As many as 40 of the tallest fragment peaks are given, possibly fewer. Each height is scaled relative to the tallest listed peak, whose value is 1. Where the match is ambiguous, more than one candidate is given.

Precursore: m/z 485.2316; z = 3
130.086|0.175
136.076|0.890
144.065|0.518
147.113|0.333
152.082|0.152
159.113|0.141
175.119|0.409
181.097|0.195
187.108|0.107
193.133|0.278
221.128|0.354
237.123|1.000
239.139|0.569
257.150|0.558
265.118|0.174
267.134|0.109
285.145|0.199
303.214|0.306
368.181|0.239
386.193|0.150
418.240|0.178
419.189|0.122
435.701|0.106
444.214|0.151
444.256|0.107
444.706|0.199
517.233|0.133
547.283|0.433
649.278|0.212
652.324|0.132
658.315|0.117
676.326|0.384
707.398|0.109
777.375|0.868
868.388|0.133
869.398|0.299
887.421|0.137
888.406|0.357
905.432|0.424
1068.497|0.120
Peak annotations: y1-NH3 130.086; imm(Y) 136.076; a1 144.065; y1 147.113; internal TY-CO 237.123; a2 257.150; internal TY 265.118; b2-H2O 267.134; b2 285.145; y2 303.214; b3-H2O 368.181; b3 386.193; y3 418.240; y7-H2O++ 444.214; y7-NH3++ 444.706; y4 547.283; y5-H2O 658.315; y5 676.326; y6 777.375; y7-H2O 887.421; y7-NH3 888.406; y7 905.432; y8 1068.497
Best candidate: [Acetyl]-ELTYQTEEDRK - 99%
Calculated mass: 1452.6733 Da; Error: -0.2 ppm; Bond coverage: 9 of 10

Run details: The sample comes from Homo sapiens. Conditions of this sample: clinical group: histologically normal; time: fetal; material: heart; extract: SDS-PAGE gel protein fractionation; method: gel fractionation, LTQ Orbitrap Velos; fraction: 05. Peptides were produced with trypsin as the protease. Tandem mass spectra were obtained by HCD.